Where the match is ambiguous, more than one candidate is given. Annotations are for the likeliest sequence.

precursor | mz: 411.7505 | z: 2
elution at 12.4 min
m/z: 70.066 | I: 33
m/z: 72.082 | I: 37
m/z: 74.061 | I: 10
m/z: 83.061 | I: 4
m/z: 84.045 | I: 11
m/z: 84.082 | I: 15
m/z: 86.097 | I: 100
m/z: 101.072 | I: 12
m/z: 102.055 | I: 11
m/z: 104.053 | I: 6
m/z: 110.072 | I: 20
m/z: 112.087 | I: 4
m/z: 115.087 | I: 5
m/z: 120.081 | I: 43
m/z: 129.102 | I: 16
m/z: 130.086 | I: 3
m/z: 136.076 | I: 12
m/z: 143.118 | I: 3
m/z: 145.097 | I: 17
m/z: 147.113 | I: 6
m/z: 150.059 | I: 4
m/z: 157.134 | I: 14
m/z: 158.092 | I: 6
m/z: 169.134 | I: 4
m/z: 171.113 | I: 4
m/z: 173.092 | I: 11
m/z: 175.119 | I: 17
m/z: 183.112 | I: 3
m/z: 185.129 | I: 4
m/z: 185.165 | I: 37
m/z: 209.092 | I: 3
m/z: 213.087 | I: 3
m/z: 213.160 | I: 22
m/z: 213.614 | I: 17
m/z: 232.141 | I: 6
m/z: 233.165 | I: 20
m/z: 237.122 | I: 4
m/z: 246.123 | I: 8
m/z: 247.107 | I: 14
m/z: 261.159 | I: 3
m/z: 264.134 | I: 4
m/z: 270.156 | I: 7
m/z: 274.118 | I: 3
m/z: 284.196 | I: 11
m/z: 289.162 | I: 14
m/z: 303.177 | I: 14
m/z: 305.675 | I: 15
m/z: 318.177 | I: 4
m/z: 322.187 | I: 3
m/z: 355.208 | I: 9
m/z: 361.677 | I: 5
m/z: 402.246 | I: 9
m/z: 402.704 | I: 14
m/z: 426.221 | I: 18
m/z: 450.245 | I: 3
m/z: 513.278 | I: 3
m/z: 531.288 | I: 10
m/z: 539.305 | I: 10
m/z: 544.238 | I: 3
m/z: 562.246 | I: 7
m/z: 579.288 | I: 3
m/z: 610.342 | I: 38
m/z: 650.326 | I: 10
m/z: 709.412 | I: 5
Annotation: 72.082 -> imm(V), 86.097 -> imm(L/I), 110.072 -> imm(H), 112.087 -> imm(R-NH3), 143.118 -> internal-VA-CO, 157.134 -> internal-AL-CO, 158.092 -> y1-NH3, 171.113 -> internal-VA, 175.119 -> y1, 185.129 -> internal-AL, 185.165 -> a2, 213.160 -> b2, 213.614 -> y4^2+, 232.141 -> y2, 270.156 -> y5^2+, 284.196 -> b3, 289.162 -> y3, 305.675 -> y6^2+, 322.187 -> internal-ALH, 355.208 -> y7^2+, 426.221 -> y4, 539.305 -> y5, 610.342 -> y6, 709.412 -> y7
Assignment: IVALHGGR [99%]
Chemical formula: C36H63N13O9
Precursor error: -0.9 ppm
Matched intensity: 53%
Bonds covered: 7 of 7
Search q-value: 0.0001
Source protein: histidine kinase (MXAN_3290, Q1D784)
Position in protein: 358-365
Protein's organism: Myxococcus xanthus
Order taken from the database: none

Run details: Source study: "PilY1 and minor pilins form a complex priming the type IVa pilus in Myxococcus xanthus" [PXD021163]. Sample source (organism): Myxococcus xanthus DK 1622. Recorded for this sample: strain: DK1622 derivative. The proteins had been digested by trypsin. Source instrument: Q Exactive.